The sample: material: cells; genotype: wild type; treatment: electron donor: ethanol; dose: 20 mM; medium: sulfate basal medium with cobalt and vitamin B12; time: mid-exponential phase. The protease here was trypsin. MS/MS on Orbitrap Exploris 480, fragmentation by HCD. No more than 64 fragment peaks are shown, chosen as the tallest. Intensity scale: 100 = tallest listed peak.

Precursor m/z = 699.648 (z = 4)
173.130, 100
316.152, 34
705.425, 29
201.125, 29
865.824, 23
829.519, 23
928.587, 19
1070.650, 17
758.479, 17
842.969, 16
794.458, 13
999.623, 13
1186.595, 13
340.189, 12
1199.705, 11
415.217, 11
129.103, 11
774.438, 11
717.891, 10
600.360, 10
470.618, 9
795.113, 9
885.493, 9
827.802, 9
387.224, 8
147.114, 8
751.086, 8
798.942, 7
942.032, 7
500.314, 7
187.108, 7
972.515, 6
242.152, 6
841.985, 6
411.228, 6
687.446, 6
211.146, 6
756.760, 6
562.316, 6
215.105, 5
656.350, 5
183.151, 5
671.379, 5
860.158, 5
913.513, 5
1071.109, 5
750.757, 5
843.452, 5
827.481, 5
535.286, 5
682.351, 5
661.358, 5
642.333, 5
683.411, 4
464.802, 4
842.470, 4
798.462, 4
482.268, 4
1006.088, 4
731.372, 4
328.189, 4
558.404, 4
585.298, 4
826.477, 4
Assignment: SLDVIQEKLSSGEPLEAAVAAEKLAVK - confident, 99%
Molecular formula: C123H211N31O42
Monoisotopic mass: 2794.5328 Da
Backbone bonds with an ion: 20 of 26
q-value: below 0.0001
From protein: Periplasmic chaperone PpiD (C3Y92_03140, A0A4P6HMG5)
Position in protein: 400-426
Observed mass: 2794.563 Da
Annotation: y1-H2O (129.103) | y1 (147.114) | a2 (173.130) | int. PL-CO (183.151) | int. DV-CO (187.108) | b2 (201.125) | int. PL (211.146) | int. DV (215.105) | int. IQ (242.152) | b3 (316.152) | int. LDV (328.189) | int. EPL (340.189) | a4 (387.224) | int. PLEA (411.228) | b4 (415.217) | y9 2+ (464.802) | y14 3+ (470.618) | y10 2+ (500.314) | y5 (558.404) | y12 2+ (600.360) | b6 (656.350) | y6 (687.446) | y14 2+ (705.425) | y22 3+ (756.760) | y7 (758.479) | y23 3+ (794.458) | y16 2+ (798.462) | b15 2+ (798.942) | y24 3+ (827.481) | y8 (829.519) | y17 2+ (841.985) | y25 3+ (865.824) | y18 2+ (885.493) | b8 (913.513) | y9 (928.587) | y19 2+ (942.032) | y10 (999.623) | y20 2+ (1006.088) | y11 (1070.650) | y12 (1199.705)